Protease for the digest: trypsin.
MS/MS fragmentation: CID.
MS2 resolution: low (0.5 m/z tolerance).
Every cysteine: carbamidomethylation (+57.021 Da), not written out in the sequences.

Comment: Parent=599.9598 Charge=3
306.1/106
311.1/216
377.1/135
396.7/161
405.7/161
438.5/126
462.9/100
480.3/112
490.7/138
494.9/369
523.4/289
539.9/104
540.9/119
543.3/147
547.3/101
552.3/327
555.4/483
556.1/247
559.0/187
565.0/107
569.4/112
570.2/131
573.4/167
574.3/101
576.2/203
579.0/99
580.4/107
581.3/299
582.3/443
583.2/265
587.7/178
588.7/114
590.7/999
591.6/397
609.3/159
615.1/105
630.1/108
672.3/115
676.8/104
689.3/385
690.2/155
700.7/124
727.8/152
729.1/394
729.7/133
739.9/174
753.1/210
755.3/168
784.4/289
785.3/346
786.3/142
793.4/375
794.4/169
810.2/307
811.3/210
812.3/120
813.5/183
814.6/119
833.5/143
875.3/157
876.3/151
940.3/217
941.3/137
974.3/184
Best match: VIAEYIWIGGSGMDMR, probability 0.99
Mods: none; Mass error: -0.8 ppm; Bonds covered: 7 of 15; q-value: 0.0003; Residues whose order the peaks leave open: V1-I2, A3-Y5, W7-I8, G10-S11, G12-D14, M15-R16
Interpreted peaks: y2 = 306.1 | y8(2+) = 405.7 | b8(2+) = 494.9 | b9(2+) = 523.4 | y10(2+) = 555.4 | b5 = 576.2 | y5 = 609.3 | b6 or b13(2+) = 689.3 | y7 = 753.1 | y14(2+) = 793.4 | y8 = 810.2